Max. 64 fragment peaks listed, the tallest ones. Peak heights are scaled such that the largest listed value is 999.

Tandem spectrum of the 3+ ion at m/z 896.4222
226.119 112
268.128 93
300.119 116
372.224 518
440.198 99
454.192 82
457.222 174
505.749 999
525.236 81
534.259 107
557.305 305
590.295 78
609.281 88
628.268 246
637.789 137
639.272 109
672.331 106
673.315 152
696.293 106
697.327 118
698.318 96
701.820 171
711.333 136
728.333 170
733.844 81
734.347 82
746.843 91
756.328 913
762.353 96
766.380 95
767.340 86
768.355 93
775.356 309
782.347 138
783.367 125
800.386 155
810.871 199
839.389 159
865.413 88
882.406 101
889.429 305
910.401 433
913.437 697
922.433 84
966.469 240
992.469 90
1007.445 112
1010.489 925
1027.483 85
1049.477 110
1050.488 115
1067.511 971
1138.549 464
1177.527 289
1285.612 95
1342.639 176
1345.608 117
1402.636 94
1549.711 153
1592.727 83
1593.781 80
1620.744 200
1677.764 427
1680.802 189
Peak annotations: 372.22 is y4, 557.31 is y6 +GQ, 672.33 is y7 +D, 800.39 is y9 +GA, 913.44 is y10 +P(ox), 457.22 is y10^2+, 1010.49 is y11 +P, 505.75 is y11^2+, 1067.51 is y12 +G, 534.26 is y12^2+, 1138.55 is y13 +A, 1285.61 is y14 +F, 1342.64 is y15 +G, 1680.80 is y19, 889.43 is y20^2+ +P, 966.47 is y22^2+ +PG, 756.33 is b8, 910.40 is b10 +PG, 1007.45 is b11 +P, 1177.53 is b13 +P(ox)G, 637.79 is b14^2+ +P, 1345.61 is b15 +A, 673.32 is b15^2+, 1402.64 is b16 +G, 701.82 is b16^2+, 1549.71 is b17 +F, 775.36 is b17^2+, 1620.74 is b18 +A, 810.87 is b18^2+, 1677.76 is b19 +G, 839.39 is b19^2+, 783.37 is y9-NH3, 1050.49 is y12-NH3, 728.33 is a8, 882.41 is a10, 226.12 is internal QP, 268.13 is internal GPP(ox), 454.19 is internal PP(ox)GAD, 628.27 is internal P(ox)GDRGE
Interpretation: GAP(ox)GDRGEPGPP(ox)GPAGFAGPP(ox)GADGQPGAK
Conf.: 0.55
Measured neutral mass: 2686.245 Da

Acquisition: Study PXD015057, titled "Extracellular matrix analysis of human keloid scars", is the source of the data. Sample origin: Homo sapiens. Sample details: material: dermis (de-epithelialized skin); extract: 4 M guanidine hydrochloride (integral ECM fraction). For digestion, trypsin was used. Spectra were acquired on Q Exactive.